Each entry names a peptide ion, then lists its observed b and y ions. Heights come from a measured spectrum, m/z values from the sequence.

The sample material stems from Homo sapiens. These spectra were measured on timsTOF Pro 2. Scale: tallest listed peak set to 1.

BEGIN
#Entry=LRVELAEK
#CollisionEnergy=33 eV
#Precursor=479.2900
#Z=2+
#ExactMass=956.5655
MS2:
611.388 = 1.00 <b5+>
498.303 = 0.82 <b4+>
682.425 = 0.39 <b6+>
811.467 = 0.30 <b7+>
844.489 = 0.25 <y7+>
369.261 = 0.24 <b3+>
347.193 = 0.22 <y3+>
589.319 = 0.21 <y5+>
688.388 = 0.21 <y6+>
END

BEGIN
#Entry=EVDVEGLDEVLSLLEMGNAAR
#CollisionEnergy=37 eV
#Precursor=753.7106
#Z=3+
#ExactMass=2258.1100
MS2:
857.389 = 1.00 <b8+>
619.298 = 0.77 <y6+>
344.145 = 0.74 <b3+>
861.425 = 0.44 <y8+>
748.341 = 0.27 <y7+>
END

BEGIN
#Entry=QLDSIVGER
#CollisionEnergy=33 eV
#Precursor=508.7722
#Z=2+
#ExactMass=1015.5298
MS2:
775.394 = 1.00 <y7+>
460.251 = 0.54 <y4+>
573.336 = 0.44 <y5+>
361.183 = 0.31 <y3+>
242.150 = 0.15 <b2+>
660.367 = 0.14 <y6+>
357.177 = 0.10 <b3+>
888.479 = 0.10 <y8+>
304.162 = 0.09 <y2+>
842.425 = 0.08 <b8+>
444.209 = 0.06 <b4+>
END

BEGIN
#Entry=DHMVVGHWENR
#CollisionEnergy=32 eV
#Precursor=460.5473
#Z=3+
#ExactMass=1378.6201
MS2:
384.134 = 1.00 <b3+>
289.162 = 0.66 <y2+>
371.175 = 0.55 <y5++>
604.284 = 0.51 <y4+>
798.364 = 0.42 <y6+>
996.501 = 0.37 <y8+>
END